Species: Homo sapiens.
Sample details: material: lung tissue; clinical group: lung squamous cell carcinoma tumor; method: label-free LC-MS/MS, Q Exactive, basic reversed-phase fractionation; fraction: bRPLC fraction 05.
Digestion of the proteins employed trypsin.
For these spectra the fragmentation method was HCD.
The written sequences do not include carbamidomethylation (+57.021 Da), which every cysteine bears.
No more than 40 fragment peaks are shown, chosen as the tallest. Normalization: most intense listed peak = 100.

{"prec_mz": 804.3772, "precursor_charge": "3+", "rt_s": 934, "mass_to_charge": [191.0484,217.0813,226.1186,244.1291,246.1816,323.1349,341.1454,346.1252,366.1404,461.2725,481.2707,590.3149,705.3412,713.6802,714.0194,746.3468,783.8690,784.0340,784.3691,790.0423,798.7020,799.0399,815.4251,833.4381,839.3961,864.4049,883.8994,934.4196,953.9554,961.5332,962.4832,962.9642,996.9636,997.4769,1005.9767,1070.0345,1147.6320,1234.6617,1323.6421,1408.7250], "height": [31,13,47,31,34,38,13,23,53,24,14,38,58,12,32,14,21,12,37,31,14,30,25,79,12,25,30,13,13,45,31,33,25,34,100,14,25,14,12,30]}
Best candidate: [Carbamyl]-NDKSEEEQSSSSVKKDETNVK 0.99
Molecular formula: C95H159N29O44 | Calculated mass: 2410.1096 Da | Precursor error: +0.1 ppm | Bonds covered: 11 of 20 | Protein's organism: Homo sapiens | Measured neutral mass: 2410.110 Da | Residues whose order the peaks leave open: N1-D2, S4-Q8, S12-V13, T18-N19, V20-K21
Marked peaks: 246.1816 y(2); 461.2725 y(4); 590.3149 y(5); 705.3412 y(6); 833.4381 y(7); 961.5332 y(8); 481.2707 y(8)^2; 1147.6320 y(10); 1234.6617 y(11); 1408.7250 y(13); 1005.9767 y(18)^2; 1070.0345 y(19)^2; 815.4251 y(7)-18; 953.9554 y(17)-17^2; 996.9636 y(18)-18^2; 798.7020 prec-17^3; 217.0813 SE internal; 244.1291 DK internal; 346.1252 SEE internal; 799.0399 prec-17^3+i